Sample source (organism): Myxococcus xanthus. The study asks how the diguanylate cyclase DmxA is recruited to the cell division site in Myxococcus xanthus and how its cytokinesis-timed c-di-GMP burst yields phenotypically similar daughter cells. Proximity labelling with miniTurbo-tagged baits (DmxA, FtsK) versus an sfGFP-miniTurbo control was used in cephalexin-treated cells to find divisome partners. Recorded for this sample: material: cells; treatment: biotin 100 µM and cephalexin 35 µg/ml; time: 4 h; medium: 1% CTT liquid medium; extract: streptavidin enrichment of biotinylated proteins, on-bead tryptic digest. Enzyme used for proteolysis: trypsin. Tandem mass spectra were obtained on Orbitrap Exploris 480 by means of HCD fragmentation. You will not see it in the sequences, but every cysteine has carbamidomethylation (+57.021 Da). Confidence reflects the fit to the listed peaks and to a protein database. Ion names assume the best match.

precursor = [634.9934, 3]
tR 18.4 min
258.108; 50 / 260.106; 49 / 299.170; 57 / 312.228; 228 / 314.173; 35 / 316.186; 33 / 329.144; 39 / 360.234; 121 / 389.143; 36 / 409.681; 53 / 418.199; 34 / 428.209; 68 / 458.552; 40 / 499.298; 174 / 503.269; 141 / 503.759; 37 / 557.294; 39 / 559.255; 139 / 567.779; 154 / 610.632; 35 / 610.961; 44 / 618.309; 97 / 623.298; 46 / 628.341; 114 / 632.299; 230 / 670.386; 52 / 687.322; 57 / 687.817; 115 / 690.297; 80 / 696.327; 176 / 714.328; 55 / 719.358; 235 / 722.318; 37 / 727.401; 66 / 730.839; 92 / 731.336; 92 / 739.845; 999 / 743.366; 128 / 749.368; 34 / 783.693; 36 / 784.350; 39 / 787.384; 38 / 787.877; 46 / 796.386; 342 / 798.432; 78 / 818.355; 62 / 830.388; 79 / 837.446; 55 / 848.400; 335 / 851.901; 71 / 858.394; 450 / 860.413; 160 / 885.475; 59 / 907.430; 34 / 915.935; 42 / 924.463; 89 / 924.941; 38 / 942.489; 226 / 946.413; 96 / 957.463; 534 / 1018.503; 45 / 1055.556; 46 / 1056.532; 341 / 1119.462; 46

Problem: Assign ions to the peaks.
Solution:
- b5, 557.294
- y6, 618.309
- b6, 670.386
- y7, 719.358
- b7, 727.401
- b8, 798.432
- y8-H2O, 830.388
- y8, 848.400
- b9, 885.475
- b10, 942.489
- y10, 1018.503

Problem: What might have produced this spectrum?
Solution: KVAEEIGASGIETDGDIAK (very strong, 99%)
Looks chimeric with: VLVVDDEPAVGR [z=2] - b3 312.228, y5 499.298, y6 628.341, y7 743.366, y8 858.394, y9 957.463, y10 1056.532